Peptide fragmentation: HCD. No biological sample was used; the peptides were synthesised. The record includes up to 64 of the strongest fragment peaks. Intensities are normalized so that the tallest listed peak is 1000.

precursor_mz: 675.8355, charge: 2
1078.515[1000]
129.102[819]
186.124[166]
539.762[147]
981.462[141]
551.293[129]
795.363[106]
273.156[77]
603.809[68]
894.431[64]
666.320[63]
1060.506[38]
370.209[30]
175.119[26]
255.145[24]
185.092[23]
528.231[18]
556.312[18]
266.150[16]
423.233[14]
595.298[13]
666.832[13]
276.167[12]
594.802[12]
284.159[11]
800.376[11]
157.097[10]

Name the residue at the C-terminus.
R, that is, arginine.

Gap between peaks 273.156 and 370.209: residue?
The difference is 97.053, which corresponds to proline (P), residue mass 97.053.

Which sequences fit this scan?
SGKPSVEDQFTR 99%

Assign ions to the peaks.
- internal-PS-CO, 157.097
- y1, 175.119
- internal-PS, 185.092
- internal-GK, 186.124
- b3-H2O, 255.145
- internal-PSV-H2O, 266.150
- b3, 273.156
- y2, 276.167
- internal-PSV, 284.159
- b4, 370.209
- y3, 423.233
- internal-PSVED, 528.231
- y9++, 539.762
- y4, 551.293
- b6, 556.312
- y10-H2O++, 594.802
- y10-NH3++, 595.298
- y10++, 603.809
- y5, 666.320
- p-H2O++, 666.832
- y6, 795.363
- b8, 800.376
- y7, 894.431
- y8, 981.462
- y9-H2O, 1060.506
- y9, 1078.515

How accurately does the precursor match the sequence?
Calc. m/z 675.8360, error -0.8 ppm.

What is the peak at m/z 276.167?
Assignment for m/z 276.167: y2, i.e. the last 2 residues (TR), charge 1+.

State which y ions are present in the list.
y1, y2, y3, y4, y5, y6, y7, y8, y9 and y10.

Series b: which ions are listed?
b3, b4, b6 and b8.